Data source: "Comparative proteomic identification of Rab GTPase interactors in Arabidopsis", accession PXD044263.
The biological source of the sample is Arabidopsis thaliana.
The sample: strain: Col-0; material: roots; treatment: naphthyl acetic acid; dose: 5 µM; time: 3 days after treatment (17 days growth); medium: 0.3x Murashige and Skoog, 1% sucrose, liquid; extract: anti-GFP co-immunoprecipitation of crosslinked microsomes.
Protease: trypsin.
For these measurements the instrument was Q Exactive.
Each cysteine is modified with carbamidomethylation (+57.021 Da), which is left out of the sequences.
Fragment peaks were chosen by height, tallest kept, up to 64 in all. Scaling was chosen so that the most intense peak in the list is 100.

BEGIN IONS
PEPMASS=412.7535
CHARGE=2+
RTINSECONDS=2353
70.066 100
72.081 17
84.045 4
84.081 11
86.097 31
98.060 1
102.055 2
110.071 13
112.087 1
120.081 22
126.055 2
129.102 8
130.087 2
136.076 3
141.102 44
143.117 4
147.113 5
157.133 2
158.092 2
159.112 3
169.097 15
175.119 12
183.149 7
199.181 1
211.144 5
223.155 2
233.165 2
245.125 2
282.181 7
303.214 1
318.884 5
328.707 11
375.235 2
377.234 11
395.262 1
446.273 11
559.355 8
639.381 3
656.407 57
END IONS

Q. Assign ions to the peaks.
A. 70.066 = immonium P, 86.097 = immonium L/I, 112.087 = immonium R-NH3, 141.102 = a(2)+, 158.092 = y(1)-NH3+, 169.097 = b(2)+, 175.119 = y(1)+, 183.149 = int PL-CO, 211.144 = int PL, 245.125 = y(2)-NH3+, 282.181 = int PLA, 328.707 = y(6)++, 375.235 = y(3)+, 377.234 = y(7)++, 395.262 = int PLAL, 446.273 = y(4)+, 559.355 = y(5)+, 639.381 = y(6)-NH3+, 656.407 = y(6)+

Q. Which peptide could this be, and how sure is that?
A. APPLALSR
Conf.: high